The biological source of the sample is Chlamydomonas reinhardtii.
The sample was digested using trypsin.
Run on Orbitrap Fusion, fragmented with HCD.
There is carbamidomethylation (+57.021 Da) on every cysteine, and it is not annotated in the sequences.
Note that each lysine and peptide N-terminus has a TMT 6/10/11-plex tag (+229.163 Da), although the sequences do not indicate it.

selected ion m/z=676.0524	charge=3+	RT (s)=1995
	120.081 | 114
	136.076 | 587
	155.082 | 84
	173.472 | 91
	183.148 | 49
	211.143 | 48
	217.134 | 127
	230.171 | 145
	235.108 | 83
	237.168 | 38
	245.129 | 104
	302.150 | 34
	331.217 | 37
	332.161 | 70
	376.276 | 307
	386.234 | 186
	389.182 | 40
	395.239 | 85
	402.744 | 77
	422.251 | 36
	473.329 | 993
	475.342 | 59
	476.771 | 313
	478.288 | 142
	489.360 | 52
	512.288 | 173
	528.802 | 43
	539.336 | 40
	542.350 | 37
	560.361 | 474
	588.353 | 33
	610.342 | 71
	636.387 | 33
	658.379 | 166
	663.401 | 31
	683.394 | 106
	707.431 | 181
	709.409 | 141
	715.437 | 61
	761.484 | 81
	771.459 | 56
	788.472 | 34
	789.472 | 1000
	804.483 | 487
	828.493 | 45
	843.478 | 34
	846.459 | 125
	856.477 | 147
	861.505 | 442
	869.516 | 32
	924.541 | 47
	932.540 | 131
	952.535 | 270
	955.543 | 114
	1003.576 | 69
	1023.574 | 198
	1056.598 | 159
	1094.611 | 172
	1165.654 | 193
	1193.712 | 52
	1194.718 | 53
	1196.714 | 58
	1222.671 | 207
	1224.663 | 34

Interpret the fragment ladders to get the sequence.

With m/z 676.0524 and charge 3+, the precursor has a neutral mass of 2025.135 Da.

Starting from water plus a proton (19.018), the y series reads from the C-terminus:
y1 376.276: +357.258 = K(+229.16)
y2 473.329: +97.053 = P
y3 560.361: +87.032 = S
y4 707.431: +147.070 = F
y5 804.483: +97.052 = P
y6 861.505: +57.022 = G
y7 932.540: +71.035 = A
y8 1003.576: +71.036 = A
Subtract the last y ion from the whole peptide (MH+): 1022.57 = unidentified residues

b series read N-terminus first; origin at a proton (1.007):
b1 331.217: +330.210 = T with the terminal +229.16
b2 478.288: +147.071 = F
b ion 789.472: +311.184 = unidentified residues
b ion 952.535: +163.063 = Y
b ion 1023.574: +71.039 = A
b ion 1094.611: +71.037 = A
b ion 1165.654: +71.043 = A
b ion 1222.671: +57.017 = G

So far the sequence reads TF[gap 311.184]YAAAGPFSPK, with masses in place of the unread parts.

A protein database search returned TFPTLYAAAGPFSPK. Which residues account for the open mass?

The gap of 311.184 is PTL, calculated 311.185.
The whole peptide comes to 2025.134 Da, against 2025.135 measured.

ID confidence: 0.99
Peak annotations: 376.276: y1 | 473.329: y2 | 237.168: y2^2+ | 560.361: y3 | 707.431: y4 | 804.483: y5 | 402.744: y5^2+ | 861.505: y6 | 932.540: y7 | 1003.576: y8 | 331.217: b1 | 478.288: b2 | 789.472: b5 | 952.535: b6 | 1023.574: b7 | 1094.611: b8 | 1165.654: b9 | 1222.671: b10 | 542.350: y3-H2O | 422.251: y6-H2O^2+ | 1056.598: y9-H2O | 528.802: y9-H2O^2+ | 610.342: y10-H2O^2+ | 658.379: b4-H2O | 771.459: b5-H2O | 924.541: a6 | 155.082: int. GP | 217.134: int. FP-CO | 235.108: int. YA | 245.129: int. FP | 302.150: int. GPF | 332.161: int. PFS | 389.182: int. GPFS | 120.081: F immonium | 136.076: Y immonium | 230.171: intact tag